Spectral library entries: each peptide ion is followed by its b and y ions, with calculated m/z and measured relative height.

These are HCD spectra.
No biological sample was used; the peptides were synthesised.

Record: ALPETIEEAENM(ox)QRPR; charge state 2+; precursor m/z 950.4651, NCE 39
BEGIN PEAKS
175.119 [33%] [y_1]
185.128 [17%] [b_2]
272.172 [100%] [y_2]
282.181 [9%] [b_3]
428.273 [12%] [y_3]
512.271 [11%] [b_5]
556.331 [19%] [y_4]
573.770 [3%] [y_9 2+]
754.398 [13%] [b_7]
817.410 [19%] [y_6]
858.404 [8%] [y_14 2+]
883.441 [37%] [b_8]
1017.489 [3%] [y_8]
1083.520 [13%] [b_10]
END PEAKS

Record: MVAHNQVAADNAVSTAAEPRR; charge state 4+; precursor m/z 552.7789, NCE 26
BEGIN PEAKS
175.119 [7%] [y_1]
214.640 [2%] [y_3 2+]
231.116 [5%] [b_2]
341.160 [21%] [b_6 2+]
390.695 [15%] [b_7 2+]
400.722 [5%] [y_7 2+]
426.213 [8%] [b_8 2+]
428.273 [4%] [y_3]
444.238 [36%] [y_8 2+]
461.732 [3%] [b_9 2+]
493.773 [51%] [y_9 2+]
519.245 [4%] [b_10 2+]
529.291 [21%] [y_10 2+]
552.620 [23%] [y_16 3+]
576.267 [2%] [b_11 2+]
586.313 [34%] [y_11 2+]
611.785 [17%] [b_12 2+]
636.321 [38%] [y_18 3+]
643.826 [49%] [y_12 2+]
660.000 [24%] [y_19 3+]
679.345 [80%] [y_13 2+]
681.314 [25%] [b_6]
693.023 [13%] [y_20 3+]
714.863 [100%] [y_14 2+]
764.397 [7%] [y_15 2+]
780.382 [16%] [b_7]
790.878 [8%] [b_16 2+]
828.427 [2%] [y_16 2+]
851.419 [11%] [b_8]
885.448 [6%] [y_17 2+]
922.456 [3%] [b_9]
1037.483 [3%] [b_10]
END PEAKS

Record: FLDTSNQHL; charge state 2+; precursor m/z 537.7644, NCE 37
BEGIN PEAKS
132.102 [3%] [y_1]
261.160 [22%] [b_2]
269.161 [100%] [y_2]
376.187 [8%] [b_3]
397.219 [8%] [y_3]
511.262 [11%] [y_4]
598.294 [25%] [y_5]
699.342 [33%] [y_6]
814.369 [66%] [y_7]
927.453 [12%] [y_8]
END PEAKS

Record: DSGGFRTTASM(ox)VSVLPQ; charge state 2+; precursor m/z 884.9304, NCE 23
BEGIN PEAKS
147.076 [3%] [y_1]
244.129 [100%] [y_2]
357.213 [18%] [y_3]
456.282 [1%] [y_4]
543.314 [1%] [y_5]
564.243 [3%] [b_11 2+]
613.777 [7%] [b_12 2+]
620.279 [1%] [b_6]
642.382 [1%] [y_6]
657.293 [7%] [b_13 2+]
706.827 [6%] [b_14 2+]
721.326 [1%] [b_7]
763.369 [7%] [b_15 2+]
811.896 [1%] [b_16 2+]
822.374 [1%] [b_8]
876.450 [1%] [y_8]
893.411 [2%] [b_9]
980.443 [1%] [b_10]
1127.479 [2%] [b_11]
1226.547 [2%] [b_12]
1313.579 [1%] [b_13]
1412.647 [8%] [b_14]
1525.732 [19%] [b_15]
END PEAKS

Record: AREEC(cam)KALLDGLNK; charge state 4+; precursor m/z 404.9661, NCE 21
BEGIN PEAKS
147.113 [3%] [y_1]
187.624 [1%] [y_3 2+]
216.134 [4%] [y_4 2+]
228.146 [2%] [b_2]
243.619 [1%] [b_4 2+]
261.156 [25%] [y_2]
273.648 [6%] [y_5 2+]
323.634 [1%] [b_5 2+]
330.190 [1%] [y_6 2+]
357.188 [2%] [b_3]
374.240 [5%] [y_3]
387.682 [3%] [b_6 2+]
396.201 [4%] [b_10 3+]
423.200 [16%] [b_7 2+]
431.261 [29%] [y_4]
479.742 [100%] [b_8 2+]
486.231 [5%] [b_4]
486.298 [1%] [y_9 2+]
536.284 [24%] [b_9 2+]
546.288 [35%] [y_5]
593.798 [8%] [b_10 2+]
622.309 [4%] [b_11 2+]
646.261 [7%] [b_5]
659.372 [1%] [y_6]
774.356 [4%] [b_6]
845.393 [1%] [b_7]
END PEAKS

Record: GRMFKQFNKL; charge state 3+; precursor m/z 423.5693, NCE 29
BEGIN PEAKS
132.102 [29%] [y_1]
214.130 [19%] [b_2]
260.197 [23%] [y_2]
261.158 [6%] [y_4 2+]
310.671 [5%] [b_5 2+]
325.187 [3%] [y_5 2+]
345.170 [30%] [b_3]
374.240 [13%] [y_3]
374.700 [35%] [b_6 2+]
389.235 [2%] [y_6 2+]
448.234 [14%] [b_7 2+]
462.769 [2%] [y_7 2+]
492.239 [100%] [b_4]
505.255 [13%] [b_8 2+]
521.308 [35%] [y_4]
528.289 [2%] [y_8 2+]
569.303 [34%] [b_9 2+]
620.334 [86%] [b_5]
649.367 [13%] [y_5]
748.392 [12%] [b_6]
777.462 [1%] [y_6]
895.461 [6%] [b_7]
1009.504 [7%] [b_8]
END PEAKS